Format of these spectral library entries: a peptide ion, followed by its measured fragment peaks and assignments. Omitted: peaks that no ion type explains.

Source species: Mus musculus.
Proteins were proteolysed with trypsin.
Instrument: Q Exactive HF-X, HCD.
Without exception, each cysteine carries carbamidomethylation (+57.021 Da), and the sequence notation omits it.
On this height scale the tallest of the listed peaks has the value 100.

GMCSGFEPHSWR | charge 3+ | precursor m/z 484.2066
1015.475; 4 y8+
811.389; 6 y6+
682.345; 35 y5+
664.336; 5 y5-H2O+
631.770; 4 y10++
623.265; 3 y10-NH3++
585.292; 4 y4+
551.757; 6 y9++
508.241; 4 y8++
448.232; 9 y3+
341.675; 10 y5++
332.673; 3 y5-H2O++
305.091; 4 CSG internal
292.131; 3 SGF internal
248.071; 4 CS internal
220.076; 4 CS-CO internal
205.097; 4 GF internal
189.069; 4 b2+
177.103; 3 GF-CO internal
175.119; 14 y1+
161.075; 15 a2+
158.093; 4 y1-NH3+
133.043; 15 imm C(cam)
120.081; 100 imm F
110.072; 12 imm H
104.053; 5 imm M
102.056; 5 imm E
P(correct): 99%

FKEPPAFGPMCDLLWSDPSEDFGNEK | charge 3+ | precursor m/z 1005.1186
1410.583; 32 y12+
1224.505; 54 y11+
1137.468; 33 y10+
1022.443; 100 y9+
925.398; 14 y8+
895.423; 16 b15++
817.419; 13 b7+
802.382; 18 b14++
709.313; 14 y6+
689.304; 10 b12++
670.349; 10 b6+
594.288; 22 y5+
511.724; 20 y9++
502.227; 18 LWSD internal
447.221; 16 y4+
405.217; 17 b3+
388.183; 32 b3-NH3+
276.172; 20 b2+
258.145; 11 y2-H2O+
159.092; 41 imm W
147.113; 16 y1+
129.103; 55 y1-H2O+
120.081; 25 imm F
P(correct): 99%